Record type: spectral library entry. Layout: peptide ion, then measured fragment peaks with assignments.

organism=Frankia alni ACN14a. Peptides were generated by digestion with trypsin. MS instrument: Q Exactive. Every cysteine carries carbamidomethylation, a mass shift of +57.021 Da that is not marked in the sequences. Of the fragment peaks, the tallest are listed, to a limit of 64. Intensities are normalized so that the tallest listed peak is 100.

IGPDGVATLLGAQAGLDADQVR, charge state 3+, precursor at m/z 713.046
155.082 [6] [int. GP]  171.113 [9] [b2]
175.119 [24] [y1]  197.129 [7]
200.103 [11] [int. AQ]  201.124 [6]
210.025 [12]  211.144 [7]
213.087 [5] [int. PD]  244.166 [10]
257.125 [11] [int. GAQ]  268.166 [6] [b3]
270.109 [5] [int. GPD]  286.140 [6] [int. GLD]
324.229 [7]  358.209 [7]
402.246 [24] [y3]  412.730 [5]
426.199 [6]  462.269 [7]
469.274 [7]  497.782 [9]
511.290 [6] [a6]  515.114 [6]
517.278 [10] [y4]  518.266 [6]
527.767 [7] [y10-H2O++]  530.293 [9]
539.284 [10] [b6]  566.360 [7]
588.311 [46] [y5]  589.305 [12]
609.335 [11]  610.330 [9]
643.379 [8]  684.388 [19]
688.367 [7]  693.358 [16] [b8-H2O]
699.230 [7]  703.337 [63] [y6]
711.371 [10] [b8]  724.363 [6]
758.407 [14]  806.443 [17] [b9-H2O]
812.316 [7]  816.423 [19] [y7]
824.454 [27] [b9]  838.404 [8]
871.487 [10]  873.443 [100] [y8]
895.427 [20]  937.535 [11] [b10]
944.480 [55] [y9]  976.566 [6]
994.557 [16] [b11]  996.478 [10]
1055.509 [11] [y10-NH3]  1065.596 [7] [b12]
1072.542 [10] [y10]  1101.573 [8]
1110.521 [8]  1194.540 [6]
1200.598 [10] [y12]  1211.572 [6]
Assignment confidence: high, 99%

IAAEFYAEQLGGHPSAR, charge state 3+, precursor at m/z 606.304
129.102 [18]  130.065 [9]
130.087 [11]  136.076 [25] [imm Y]
143.082 [12] [int. AA]  147.113 [16]
157.134 [63] [a2]  159.092 [24]
170.060 [21]  173.093 [18] [int. AE-CO]
175.119 [34] [y1]  185.129 [74] [b2]
186.123 [19]  187.144 [100]
199.180 [9]  201.087 [36] [int. AE]
214.118 [9]  215.140 [19]
218.060 [12]  242.151 [10] [int. QL]
256.166 [23] [b3]  272.125 [17] [int. AAE]
283.144 [18] [int. FY-CO]  311.139 [11] [int. FY]
329.145 [9] [int. AEQ]  329.184 [9]
331.143 [15]  348.155 [17] [int. AEF]
430.242 [63] [y4]  453.235 [9] [y9-NH3++]
526.268 [12] [y10++]  534.242 [19]
561.785 [18] [y11++]  562.294 [9]
567.297 [11] [y5]  624.322 [18] [y6]
643.318 [18] [y12++]  647.337 [9]
663.840 [11]  664.723 [26]
665.056 [42]  681.344 [81] [y7]
687.846 [10]  693.337 [25]
698.077 [10]  716.853 [17] [y13++]
735.761 [42]  742.867 [14] [b14++]
743.372 [18] [b14++ isotope]  751.871 [10]
786.410 [35]  787.395 [17]
794.428 [49] [y8]  815.899 [36]
816.881 [17]  838.445 [9]
857.444 [15]  905.462 [10] [y9-NH3]
922.487 [28] [y9]  996.582 [14]
1016.595 [9]  1051.527 [26] [y10]
1122.566 [33] [y11]  1285.629 [10] [y12]
Assignment confidence: high, 99%

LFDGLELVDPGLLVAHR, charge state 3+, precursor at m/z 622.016
130.065 [3]  136.076 [8]
143.118 [6] [int. GL-CO]  155.082 [5] [int. PG]
157.134 [2]  159.092 [4]
171.113 [8] [int. GL]  175.119 [15] [y1]
185.165 [6] [int. LV-CO]  197.129 [2]
213.160 [3] [int. LV]  214.119 [4]
215.103 [4] [int. VD]  215.139 [10] [int. LE-CO]
233.165 [43] [a2]  243.134 [14] [int. LE]
258.145 [5]  261.160 [10] [b2]
263.103 [4] [int. FD]  265.119 [2]
268.165 [6] [int. PGL]  270.108 [3] [int. DPG]
286.140 [16] [int. DGL]  300.155 [9] [int. GLE]
301.227 [2]  312.179 [5] [y2]
320.124 [8] [int. FDG]  324.191 [3]
328.187 [3] [int. LVD]  356.218 [3] [int. LEL]
376.187 [4] [b3]  381.256 [3]
383.215 [17] [y3]  387.199 [4]
397.171 [4]  399.223 [3]
405.213 [4] [a4]  413.240 [4] [int. GLEL]
415.182 [13] [int. DGLE]  431.767 [27] [y8++]
433.207 [4] [b4]  457.229 [3] [int. ELVD]
468.293 [3]  482.284 [22] [y4]
489.281 [6] [y9++]  500.273 [4]
510.256 [3]  518.303 [3]
528.267 [10]  562.247 [2]
595.367 [26] [y5]  627.333 [3]
675.333 [5] [b6]  708.451 [7] [y6]
719.391 [3]  759.381 [5]
765.474 [13] [y7]  788.423 [3] [b7]
845.505 [4] [y8-NH3]  862.526 [100] [y8]
977.554 [31] [y9]  1076.622 [14] [y10]
1189.706 [6] [y11]  1318.758 [3] [y12]
Assignment confidence: high, 99%

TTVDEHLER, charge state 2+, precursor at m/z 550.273
86.097 [3] [imm L/I]  110.072 [9] [imm H]
112.076 [8]  112.087 [8] [imm R-NH3]
115.087 [3]  129.102 [6]
130.086 [41]  157.097 [27]
157.109 [9] [y1-H2O]  158.092 [6] [y1-NH3]
159.077 [7]  167.056 [3]
173.129 [23] [int. TV-CO]  175.107 [53] [a2]
175.120 [38] [y1]  185.074 [2]
185.092 [44] [b2-H2O]  201.123 [10] [int. TV]
203.103 [64] [b2]  212.140 [5]
215.103 [6] [int. VD]  221.084 [6]
225.042 [6]  239.095 [12]
254.161 [2]  277.657 [9] [y4++]
284.161 [18] [b3-H2O]  287.133 [2] [y2-NH3]
295.105 [4]  299.062 [4]
304.162 [19] [y2]  316.150 [6] [int. TVD]
333.173 [11] [y5-H2O++]  342.179 [14] [y5++]
345.224 [5]  369.123 [5]
382.134 [5] [int. DEH]  399.690 [21] [y6++]
417.196 [3] [b4]  417.248 [22] [y3]
449.225 [38] [y7++]  490.745 [5] [y8-H2O++]
499.749 [22] [y8++]  519.256 [15]
520.285 [12]  540.805 [17]
541.296 [46]  554.306 [44] [y4]
665.343 [9] [y5-H2O]  666.331 [3]
683.350 [45] [y5]  716.413 [3]
753.391 [4]  754.383 [11]
780.354 [3] [y6-H2O]  781.347 [2] [y6-NH3]
798.375 [100] [y6]  845.458 [5]
853.469 [3]  896.497 [2]
897.443 [75] [y7]  924.501 [6]
942.503 [13]  998.487 [6] [y8]
Assignment confidence: high, 99%